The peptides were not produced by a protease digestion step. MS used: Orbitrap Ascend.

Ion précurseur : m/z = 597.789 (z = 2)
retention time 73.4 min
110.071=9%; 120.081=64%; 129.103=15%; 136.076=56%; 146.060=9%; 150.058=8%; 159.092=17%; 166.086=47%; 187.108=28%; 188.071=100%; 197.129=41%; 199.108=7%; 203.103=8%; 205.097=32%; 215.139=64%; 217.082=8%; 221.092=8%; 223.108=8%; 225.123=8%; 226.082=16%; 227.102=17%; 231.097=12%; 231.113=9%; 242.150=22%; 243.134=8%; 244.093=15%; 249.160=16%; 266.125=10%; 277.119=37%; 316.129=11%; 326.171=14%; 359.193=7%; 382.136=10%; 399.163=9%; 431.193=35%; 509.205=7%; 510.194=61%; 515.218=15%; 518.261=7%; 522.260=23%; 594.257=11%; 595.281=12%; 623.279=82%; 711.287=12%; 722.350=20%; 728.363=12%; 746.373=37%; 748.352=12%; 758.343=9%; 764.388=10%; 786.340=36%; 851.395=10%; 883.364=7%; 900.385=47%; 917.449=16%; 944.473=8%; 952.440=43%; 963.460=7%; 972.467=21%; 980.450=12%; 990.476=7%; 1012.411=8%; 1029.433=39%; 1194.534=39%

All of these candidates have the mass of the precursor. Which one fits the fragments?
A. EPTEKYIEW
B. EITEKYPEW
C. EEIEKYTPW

B, that is, EITEKYPEW.

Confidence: 99%
Peaks accounted for: y1+ 205.097; y3+ 431.193; y4+ 594.257; y5+ 722.350; y6+ 851.395; y7+ 952.440; b2+ 243.134; b6+ 764.388; b8+ 990.476; y2-H2O+ 316.129; b2-H2O+ 225.123; b3-H2O+ 326.171; b6-H2O+ 746.373; b8-H2O+ 972.467; a2+ 215.139; int(TEK) 359.193; int(EKYP) 518.261; int(TEKY) 522.260; immonium Y 136.076; immonium W 159.092
Likely also present: DEHQLYNEF (2+, m/z 597.76): y1+ 166.086; b3+ 382.136; b4+ 510.194; b5+ 623.279; b6+ 786.340; b7+ 900.385; b8+ 1029.433